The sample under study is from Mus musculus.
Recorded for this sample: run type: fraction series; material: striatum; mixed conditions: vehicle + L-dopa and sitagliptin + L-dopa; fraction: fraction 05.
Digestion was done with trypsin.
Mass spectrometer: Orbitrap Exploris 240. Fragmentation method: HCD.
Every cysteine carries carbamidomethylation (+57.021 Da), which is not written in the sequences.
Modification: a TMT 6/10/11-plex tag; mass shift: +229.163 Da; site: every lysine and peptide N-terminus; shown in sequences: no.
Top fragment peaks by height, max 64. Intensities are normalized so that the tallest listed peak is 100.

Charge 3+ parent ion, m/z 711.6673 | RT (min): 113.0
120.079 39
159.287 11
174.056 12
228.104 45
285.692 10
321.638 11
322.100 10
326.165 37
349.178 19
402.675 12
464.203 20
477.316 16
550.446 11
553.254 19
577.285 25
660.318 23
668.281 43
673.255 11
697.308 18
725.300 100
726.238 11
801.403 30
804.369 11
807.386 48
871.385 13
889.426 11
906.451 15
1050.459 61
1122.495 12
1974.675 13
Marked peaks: 120.079 (imm F), 326.165 (int PLD), 349.178 (y(3)+), 464.203 (y(4)+), 553.254 (b(2)+), 577.285 (y(5)+), 660.318 (y(6)-CH4SO+), 668.281 (b(3)+), 697.308 (a(4)+), 725.300 (b(4)+), 807.386 (y(7)-CH4SO+), 871.385 (y(7)+), 906.451 (y(8)-CH4SO+), 1050.459 (b(7)+)
Leading candidate: CYN[Deamidated]GPLDLVFM[Oxidation]IDSSR
Certainty: confident
Elemental formula: C90[13C]4H146N21[15N]O30S2; Precursor error: -15.0 ppm; Matched intensity: 67%; Bonds covered: 8 of 15; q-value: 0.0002; Organism: Mus musculus; Observed mass: 2131.980 Da